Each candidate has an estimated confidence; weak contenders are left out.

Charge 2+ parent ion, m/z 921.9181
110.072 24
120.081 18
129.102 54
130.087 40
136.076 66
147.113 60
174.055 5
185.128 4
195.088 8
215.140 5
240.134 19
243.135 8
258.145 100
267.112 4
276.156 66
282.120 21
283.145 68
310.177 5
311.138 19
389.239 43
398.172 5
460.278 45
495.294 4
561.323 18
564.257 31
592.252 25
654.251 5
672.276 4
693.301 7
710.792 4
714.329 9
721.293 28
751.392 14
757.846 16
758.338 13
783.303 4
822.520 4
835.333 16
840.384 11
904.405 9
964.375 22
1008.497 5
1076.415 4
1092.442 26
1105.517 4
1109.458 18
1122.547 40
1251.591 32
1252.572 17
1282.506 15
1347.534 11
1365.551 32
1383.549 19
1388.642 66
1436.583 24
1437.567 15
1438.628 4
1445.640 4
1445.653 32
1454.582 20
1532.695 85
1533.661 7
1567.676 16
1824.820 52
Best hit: YFSGHENEQW[+3.9949]TAIEK
P(correct): 0.90
Modifications: oxidation to kynurenine on W10 | Formula: C82H115N21O28 | Error: -0.2 ppm | Bonds covered: 14 of 14 | Neutral mass: 1841.822 Da | Residues whose order the peaks leave open: none
Peak labels: 147.113 -> y1; 276.156 -> y2; 389.239 -> y3; 460.278 -> y4; 561.323 -> y5; 751.392 -> y6; 1008.497 -> y8; 1122.547 -> y9; 1251.591 -> y10; 1388.642 -> y11; 1445.653 -> y12; 1532.695 -> y13; 840.384 -> y14^2+; 311.138 -> b2; 398.172 -> b3; 592.252 -> b5; 721.293 -> b6; 835.333 -> b7; 964.375 -> b8; 1092.442 -> b9; 1282.506 -> b10; 1383.549 -> b11; 1454.582 -> b12; 1567.676 -> b13; 129.102 -> y1-H2O; 130.087 -> y1-NH3; 258.145 -> y2-H2O; 1105.517 -> y9-NH3; 714.329 -> y12-H2O^2+; 757.846 -> y13-H2O^2+; 758.338 -> y13-NH3^2+; 1365.551 -> b11-H2O; 1436.583 -> b12-H2O; 1437.567 -> b12-NH3; 283.145 -> a2; 564.257 -> a5; 693.301 -> a6; 185.128 -> internal AI; 195.088 -> internal GH; 215.140 -> internal IE-CO; 243.135 -> internal IE; 282.120 -> internal SGH; 110.072 -> Imm-H; 120.081 -> Imm-F; 136.076 -> Imm-Y

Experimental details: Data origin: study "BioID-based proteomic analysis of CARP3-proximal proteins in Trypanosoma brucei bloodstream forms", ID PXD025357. The sample originates from Trypanosoma brucei. Recorded for this sample: material: cells; time: bloodstream form. The protein sample was treated with trypsin for digestion. Instrument | Q Exactive. These are deconvoluted peaks, so an ion of higher charge, the precursor included, can appear at its 1+ m/z.